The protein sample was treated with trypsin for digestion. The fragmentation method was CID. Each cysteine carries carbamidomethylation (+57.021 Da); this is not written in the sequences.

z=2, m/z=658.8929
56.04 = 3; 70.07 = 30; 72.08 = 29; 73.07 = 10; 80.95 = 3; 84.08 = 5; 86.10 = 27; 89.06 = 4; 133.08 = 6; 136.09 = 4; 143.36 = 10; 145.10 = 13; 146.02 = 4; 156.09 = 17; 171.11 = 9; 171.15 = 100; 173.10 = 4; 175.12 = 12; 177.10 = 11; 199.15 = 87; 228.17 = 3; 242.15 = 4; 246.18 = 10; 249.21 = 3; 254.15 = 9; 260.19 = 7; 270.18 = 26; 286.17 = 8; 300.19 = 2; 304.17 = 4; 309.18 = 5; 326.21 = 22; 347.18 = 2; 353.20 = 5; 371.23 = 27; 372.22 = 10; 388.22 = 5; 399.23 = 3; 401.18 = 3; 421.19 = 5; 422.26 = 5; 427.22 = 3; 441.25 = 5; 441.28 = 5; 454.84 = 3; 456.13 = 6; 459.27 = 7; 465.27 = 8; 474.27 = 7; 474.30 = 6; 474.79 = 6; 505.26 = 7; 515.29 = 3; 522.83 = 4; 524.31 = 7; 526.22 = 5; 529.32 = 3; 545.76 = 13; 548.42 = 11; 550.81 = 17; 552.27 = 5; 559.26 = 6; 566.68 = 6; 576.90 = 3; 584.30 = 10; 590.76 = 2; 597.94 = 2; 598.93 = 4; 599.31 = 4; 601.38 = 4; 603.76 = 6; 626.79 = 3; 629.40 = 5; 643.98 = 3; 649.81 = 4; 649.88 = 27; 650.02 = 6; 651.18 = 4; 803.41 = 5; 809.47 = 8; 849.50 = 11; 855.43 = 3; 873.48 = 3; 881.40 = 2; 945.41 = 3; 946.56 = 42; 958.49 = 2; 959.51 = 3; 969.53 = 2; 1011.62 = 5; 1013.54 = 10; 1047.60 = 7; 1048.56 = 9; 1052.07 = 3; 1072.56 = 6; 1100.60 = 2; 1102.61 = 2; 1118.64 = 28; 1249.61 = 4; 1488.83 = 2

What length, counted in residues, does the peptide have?
Number of residues: 12.

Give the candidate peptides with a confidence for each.
VVATPFTIELVK (very high)

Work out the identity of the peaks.
y2+ (246.18) | y5+ (601.38) | y7+ (849.50) | y8+ (946.56) | y9+ (1047.60) | y9++ (524.31) | y10+ (1118.64) | b2+ (199.15) | b3+ (270.18) | b4+ (371.23) | y2-H2O+ (228.17) | y8-NH3++ (465.27) | a2+ (171.15) | p-H2O++ (649.88) | VA internal (171.11) | immonium P (70.07) | immonium V (72.08) | immonium L/I (86.10)

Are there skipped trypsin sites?
Zero missed sites.